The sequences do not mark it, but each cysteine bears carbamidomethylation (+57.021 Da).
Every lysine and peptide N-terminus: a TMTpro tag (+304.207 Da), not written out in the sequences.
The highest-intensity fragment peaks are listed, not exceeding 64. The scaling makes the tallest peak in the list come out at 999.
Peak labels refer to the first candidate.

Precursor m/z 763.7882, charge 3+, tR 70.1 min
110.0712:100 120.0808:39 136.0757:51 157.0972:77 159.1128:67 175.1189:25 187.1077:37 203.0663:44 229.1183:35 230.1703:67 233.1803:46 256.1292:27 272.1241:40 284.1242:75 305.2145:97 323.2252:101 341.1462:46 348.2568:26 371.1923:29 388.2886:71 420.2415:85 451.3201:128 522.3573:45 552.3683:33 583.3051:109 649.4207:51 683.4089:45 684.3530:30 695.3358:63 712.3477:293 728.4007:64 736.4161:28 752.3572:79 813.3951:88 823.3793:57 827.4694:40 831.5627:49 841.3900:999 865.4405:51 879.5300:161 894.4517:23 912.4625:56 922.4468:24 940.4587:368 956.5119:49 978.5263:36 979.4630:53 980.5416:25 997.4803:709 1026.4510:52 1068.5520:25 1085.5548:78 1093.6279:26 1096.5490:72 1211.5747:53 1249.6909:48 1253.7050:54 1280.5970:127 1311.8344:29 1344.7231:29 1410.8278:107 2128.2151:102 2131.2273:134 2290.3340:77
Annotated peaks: 305.2145 is intact tag | 451.3201 is y1 | 552.3683 is y2 | 683.4089 is y3 | 752.3572 is b4 | 865.4405 is b5 | 879.5300 is y5 | 978.5263 is b6 | 1311.8344 is y6 | 1410.8278 is b7
Interpretation: SNMDILKPVMTK [good, 90%]
PTMs: only the fixed ones; Calculated monoisotopic mass: 2288.3418 Da; Share of listed intensity explained: 13%; Backbone bonds with an ion: 7 of 11; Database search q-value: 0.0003; Precursor neutral mass: 2288.343 Da; Order not fixed by the main ion series: S1-D4, P8-V9

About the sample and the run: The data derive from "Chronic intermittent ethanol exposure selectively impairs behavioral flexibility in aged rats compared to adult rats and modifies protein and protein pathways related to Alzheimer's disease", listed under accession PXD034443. The sample under study is from Rattus norvegicus. Sample details: material: hippocampus; time: aged (70 weeks old at start); tmt mix: ethanol gavage and water gavage rats; fraction: 18. The peptides result from digestion with trypsin. Instrument for these spectra: Q Exactive HF.